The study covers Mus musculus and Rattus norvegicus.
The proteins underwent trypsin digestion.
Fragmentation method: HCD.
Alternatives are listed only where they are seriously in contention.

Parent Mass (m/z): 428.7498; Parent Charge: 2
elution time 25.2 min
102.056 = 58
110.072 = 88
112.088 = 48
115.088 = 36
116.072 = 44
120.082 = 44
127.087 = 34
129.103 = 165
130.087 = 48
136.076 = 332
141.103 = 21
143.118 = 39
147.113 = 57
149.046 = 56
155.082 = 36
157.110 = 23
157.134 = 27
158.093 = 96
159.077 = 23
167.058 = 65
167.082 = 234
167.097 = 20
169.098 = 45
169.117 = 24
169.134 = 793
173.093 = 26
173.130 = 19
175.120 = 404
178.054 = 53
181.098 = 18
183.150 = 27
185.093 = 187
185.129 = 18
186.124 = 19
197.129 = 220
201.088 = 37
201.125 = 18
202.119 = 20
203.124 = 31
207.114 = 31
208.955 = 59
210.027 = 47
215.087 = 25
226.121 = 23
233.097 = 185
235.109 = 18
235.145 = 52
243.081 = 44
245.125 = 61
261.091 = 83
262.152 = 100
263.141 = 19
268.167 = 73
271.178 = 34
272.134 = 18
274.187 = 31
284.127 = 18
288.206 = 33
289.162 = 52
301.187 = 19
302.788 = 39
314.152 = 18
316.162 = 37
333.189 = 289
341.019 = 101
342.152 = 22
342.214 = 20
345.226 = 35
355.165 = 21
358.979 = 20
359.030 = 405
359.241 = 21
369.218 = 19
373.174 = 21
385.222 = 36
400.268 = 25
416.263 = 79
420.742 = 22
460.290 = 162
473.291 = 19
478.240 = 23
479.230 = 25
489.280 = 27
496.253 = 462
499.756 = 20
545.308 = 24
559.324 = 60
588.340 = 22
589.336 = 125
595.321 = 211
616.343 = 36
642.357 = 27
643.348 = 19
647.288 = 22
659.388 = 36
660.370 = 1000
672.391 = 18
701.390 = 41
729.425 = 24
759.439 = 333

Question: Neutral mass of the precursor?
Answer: From (m/z − 1.00728) × 2 we get 855.485 Da.

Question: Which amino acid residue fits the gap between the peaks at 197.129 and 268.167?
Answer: The gap comes to 71.038. The residue that fits is alanine (A), residue mass 71.037.

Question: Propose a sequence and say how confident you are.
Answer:
1. PVAETAIR 99%

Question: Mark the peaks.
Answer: 660.370 (y(6)); 169.134 (a(2)); 175.120 (y(1)); 759.439 (y(7)); 197.129 (b(2)); 460.290 (y(4)); 589.336 (y(5)); 158.093 (y(1)-NH3); 268.167 (b(3)); 102.056 (immonium E); 112.088 (immonium R-NH3); 271.178 (y(2)-NH3); 288.206 (y(2)); 642.357 (y(6)-H2O); 157.110 (y(1)-H2O); 373.174 (int AETA); 359.241 (y(3)); 342.214 (y(3)-NH3); 643.348 (y(6)-NH3)